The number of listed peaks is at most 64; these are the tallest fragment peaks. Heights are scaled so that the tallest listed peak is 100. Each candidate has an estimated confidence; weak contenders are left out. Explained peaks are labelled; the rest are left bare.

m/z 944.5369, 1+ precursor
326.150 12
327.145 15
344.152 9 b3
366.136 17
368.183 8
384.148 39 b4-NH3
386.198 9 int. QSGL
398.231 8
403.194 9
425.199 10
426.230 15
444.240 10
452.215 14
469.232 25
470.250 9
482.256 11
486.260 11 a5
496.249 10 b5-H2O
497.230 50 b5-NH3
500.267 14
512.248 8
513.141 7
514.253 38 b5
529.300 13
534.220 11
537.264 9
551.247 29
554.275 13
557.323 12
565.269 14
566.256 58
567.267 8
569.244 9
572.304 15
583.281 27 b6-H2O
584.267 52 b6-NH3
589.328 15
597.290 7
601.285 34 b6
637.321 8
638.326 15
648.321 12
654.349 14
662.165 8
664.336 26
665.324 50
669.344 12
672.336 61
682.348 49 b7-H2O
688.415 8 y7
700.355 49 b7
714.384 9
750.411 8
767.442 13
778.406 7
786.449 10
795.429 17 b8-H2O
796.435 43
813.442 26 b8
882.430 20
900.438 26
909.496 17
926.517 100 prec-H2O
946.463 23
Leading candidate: QQSGLSVLL 60%; KAGEQSVLL 40%
More than one sequence is compatible with the scan.

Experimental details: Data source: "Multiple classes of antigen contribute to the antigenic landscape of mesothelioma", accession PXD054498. organism=Homo sapiens. Recorded for this sample: material: pleural effusion cells; clinical group: epithelioid malignant pleural mesothelioma; extract: HLA class I peptides (W6/32 immunoprecipitation). Peptides analyzed as is, no protease digest. Note that the instrument was Bruker Daltonics timsTOF series.